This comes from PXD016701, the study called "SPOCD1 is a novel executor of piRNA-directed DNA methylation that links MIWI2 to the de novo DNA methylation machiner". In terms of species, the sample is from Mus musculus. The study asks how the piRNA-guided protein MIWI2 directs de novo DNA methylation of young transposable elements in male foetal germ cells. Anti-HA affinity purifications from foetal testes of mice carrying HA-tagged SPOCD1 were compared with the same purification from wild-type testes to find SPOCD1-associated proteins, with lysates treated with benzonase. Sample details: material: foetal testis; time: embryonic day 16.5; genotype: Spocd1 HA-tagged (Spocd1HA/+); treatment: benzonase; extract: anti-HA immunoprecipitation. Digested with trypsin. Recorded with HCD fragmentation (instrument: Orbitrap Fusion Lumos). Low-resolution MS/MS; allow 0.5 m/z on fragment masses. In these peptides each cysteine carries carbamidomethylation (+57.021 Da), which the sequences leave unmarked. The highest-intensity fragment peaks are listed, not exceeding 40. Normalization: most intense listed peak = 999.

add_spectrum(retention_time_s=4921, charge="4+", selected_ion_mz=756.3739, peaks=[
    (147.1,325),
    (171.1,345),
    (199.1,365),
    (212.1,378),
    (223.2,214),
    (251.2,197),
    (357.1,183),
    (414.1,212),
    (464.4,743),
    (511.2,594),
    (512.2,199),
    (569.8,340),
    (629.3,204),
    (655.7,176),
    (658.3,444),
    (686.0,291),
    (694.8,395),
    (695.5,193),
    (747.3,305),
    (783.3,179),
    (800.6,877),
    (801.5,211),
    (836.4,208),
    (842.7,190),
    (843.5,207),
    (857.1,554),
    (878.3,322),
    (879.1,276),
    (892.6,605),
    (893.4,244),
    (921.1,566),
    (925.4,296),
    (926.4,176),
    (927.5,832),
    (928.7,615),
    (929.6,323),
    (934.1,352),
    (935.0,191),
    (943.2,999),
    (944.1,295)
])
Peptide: RRDETGSGASGGLGSPGGLATPNPGDFPPAAR (0.90)
Explained intensity: 54%; Species: Mus musculus; Neutral mass: 3021.466 Da
Fragment assignments:
mz,ion
943.2,b21++
800.6,b18++
927.5,y9
464.4,y9++
928.7,y9 13C
892.6,b20++
511.2,y5
857.1,b19++
658.3,y6 or b5
694.8,b15++
934.1,b21-H2O++
569.8,y11++
414.1,y4
629.3,b21+++
512.2,y5 13C